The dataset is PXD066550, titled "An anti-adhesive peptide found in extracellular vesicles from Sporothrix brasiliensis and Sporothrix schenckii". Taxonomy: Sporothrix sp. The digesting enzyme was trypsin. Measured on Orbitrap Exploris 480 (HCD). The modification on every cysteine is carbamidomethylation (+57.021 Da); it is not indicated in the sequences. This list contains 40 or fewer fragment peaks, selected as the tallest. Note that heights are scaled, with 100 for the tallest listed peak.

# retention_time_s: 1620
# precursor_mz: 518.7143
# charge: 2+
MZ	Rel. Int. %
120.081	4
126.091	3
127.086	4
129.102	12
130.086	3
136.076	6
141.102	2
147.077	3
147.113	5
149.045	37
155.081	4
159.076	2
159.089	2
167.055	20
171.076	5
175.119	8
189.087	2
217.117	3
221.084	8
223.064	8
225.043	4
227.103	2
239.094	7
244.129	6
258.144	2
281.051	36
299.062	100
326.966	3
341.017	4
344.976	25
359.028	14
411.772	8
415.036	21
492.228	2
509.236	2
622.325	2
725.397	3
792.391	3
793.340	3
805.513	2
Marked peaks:
ion	m/z
y1	147.113
y4	492.228
y6	793.340
y1-H2O	129.102
y1-NH3	130.086
y2-H2O	258.144
imm(W)	159.089
Match: GGEDWTDEK
Match confidence: 0.90
Modifications: none; Molecular formula: C43H61N11O19; Calculated mass: 1035.4145 Da; Precursor error: -0.5 ppm; Backbone bonds with an ion: 3 of 8; Protein: DnaJ-like protein (CAJ1, A0ABP0DUW6); Measured neutral mass: 1035.414 Da; Residues the ladder does not order: G1-E3, D4-W5, T6-E8